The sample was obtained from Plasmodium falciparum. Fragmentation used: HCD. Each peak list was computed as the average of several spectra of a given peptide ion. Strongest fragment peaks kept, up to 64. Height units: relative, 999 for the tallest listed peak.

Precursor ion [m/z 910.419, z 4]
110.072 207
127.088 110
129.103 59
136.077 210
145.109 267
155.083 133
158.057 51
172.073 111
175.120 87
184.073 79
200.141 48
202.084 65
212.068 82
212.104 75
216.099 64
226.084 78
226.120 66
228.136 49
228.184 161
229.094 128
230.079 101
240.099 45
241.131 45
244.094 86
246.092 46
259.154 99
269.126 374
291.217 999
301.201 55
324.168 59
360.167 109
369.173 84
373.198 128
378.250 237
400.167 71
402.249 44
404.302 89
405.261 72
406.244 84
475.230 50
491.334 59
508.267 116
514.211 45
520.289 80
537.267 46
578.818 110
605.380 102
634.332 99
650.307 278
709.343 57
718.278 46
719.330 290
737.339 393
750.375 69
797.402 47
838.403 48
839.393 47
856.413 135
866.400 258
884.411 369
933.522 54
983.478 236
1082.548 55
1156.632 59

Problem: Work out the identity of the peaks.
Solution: 127.09 PG-CO internal, 136.08 immonium Y, 145.11 cleaved tag, 155.08 PG internal, 172.07 GN internal, 184.07 NS-H2O internal, 202.08 NS internal, 229.09 NN internal, 230.08 ND internal, 246.09 NM internal, 259.15 b(1), 269.13 PGN internal, 291.22 y(1), 373.20 b(2), 400.17 PGNM internal, 406.24 y(2), 508.27 a(3), 514.21 PGNMN internal, 520.29 y(3), 578.82 y(7)(2+), 634.33 y(4), 650.31 b(4), 709.34 a(5), 719.33 b(5)-H2O, 737.34 b(5), 750.38 y(10)(2+), 797.40 y(5), 856.41 a(6), 866.40 b(6)-H2O, 884.41 b(6), 983.48 b(7), 1082.55 b(8), 1156.63 y(7)

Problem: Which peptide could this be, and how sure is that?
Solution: (itraq4)-NNYNSFVVPGNMNSNNNDNNDK(itraq4)SYNNDK(itraq4)
Probability correct: 90%
Close rivals: (itraq4)-NNYNSFVVPGNMNSNNNDNNDSK(itraq4)YNNDK(itraq4) (prob. 5%)
The order of two neighbouring residues is in doubt.

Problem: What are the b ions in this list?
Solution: b1, b2, b4, b5, b6, b7 and b8.

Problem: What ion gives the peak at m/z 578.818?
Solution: m/z 578.818 is y(7)(2+): the last 7 residues (KSYNNDK), charge 2+.

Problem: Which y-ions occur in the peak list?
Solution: y1, y2, y3, y4, y5, y7 and y10.